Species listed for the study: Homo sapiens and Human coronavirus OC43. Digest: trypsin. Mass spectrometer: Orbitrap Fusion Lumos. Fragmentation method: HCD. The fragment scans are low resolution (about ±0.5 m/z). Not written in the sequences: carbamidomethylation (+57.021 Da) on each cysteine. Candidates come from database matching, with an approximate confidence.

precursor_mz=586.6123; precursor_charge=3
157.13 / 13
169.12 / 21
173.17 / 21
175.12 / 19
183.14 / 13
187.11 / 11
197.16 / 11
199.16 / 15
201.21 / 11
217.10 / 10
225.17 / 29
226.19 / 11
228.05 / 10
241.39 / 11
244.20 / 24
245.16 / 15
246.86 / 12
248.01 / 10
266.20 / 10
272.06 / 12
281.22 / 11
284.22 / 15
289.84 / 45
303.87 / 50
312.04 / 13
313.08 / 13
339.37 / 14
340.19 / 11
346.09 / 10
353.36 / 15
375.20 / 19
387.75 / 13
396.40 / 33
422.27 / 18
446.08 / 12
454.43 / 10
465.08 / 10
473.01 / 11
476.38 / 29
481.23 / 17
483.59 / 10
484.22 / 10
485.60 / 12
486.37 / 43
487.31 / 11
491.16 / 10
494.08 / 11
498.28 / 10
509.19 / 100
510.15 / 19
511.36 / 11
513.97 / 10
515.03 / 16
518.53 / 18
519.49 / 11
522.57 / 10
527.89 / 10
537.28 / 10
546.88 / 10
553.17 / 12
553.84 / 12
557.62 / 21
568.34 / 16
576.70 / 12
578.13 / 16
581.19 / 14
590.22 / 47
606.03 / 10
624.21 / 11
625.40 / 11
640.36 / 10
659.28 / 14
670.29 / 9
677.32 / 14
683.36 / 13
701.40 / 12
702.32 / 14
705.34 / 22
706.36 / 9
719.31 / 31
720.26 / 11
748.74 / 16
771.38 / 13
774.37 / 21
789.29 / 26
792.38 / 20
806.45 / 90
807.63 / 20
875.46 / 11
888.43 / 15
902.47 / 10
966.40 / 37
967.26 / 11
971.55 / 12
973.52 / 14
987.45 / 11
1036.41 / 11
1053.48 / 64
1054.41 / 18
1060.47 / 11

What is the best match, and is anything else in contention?
SHNGLPVSCSENTLSR - 99%

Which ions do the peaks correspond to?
[(175.12, "y1 +R"), (375.20, "y3 +LS"), (590.22, "y5 +NT"), (719.31, "y6 +E"), (806.45, "y7 +S"), (966.40, "y8 +C"), (1053.48, "y9 +S"), (625.40, "y11^2+ +PV"), (225.17, "b2 +SH"), (509.19, "b5 +NGL"), (303.87, "b6^2+ +P"), (705.34, "b7 +V"), (353.36, "b7^2+"), (396.40, "b8^2+ +S"), (157.13, "y1-H2O"), (792.38, "b8 or b15^2+"), (510.15, "b5 isotope"), (706.36, "b7 isotope"), (720.26, "y6 isotope"), (807.63, "y7 isotope"), (967.26, "y8 isotope"), (1054.41, "y9 isotope")]

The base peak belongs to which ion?
That's b5 at m/z 509.19, in other words the first 5 residues (SHNGL), charge 1+.

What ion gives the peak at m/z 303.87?
The peak at m/z 303.87 belongs to b6^2+, i.e. the first 6 residues (SHNGLP), charge 2+.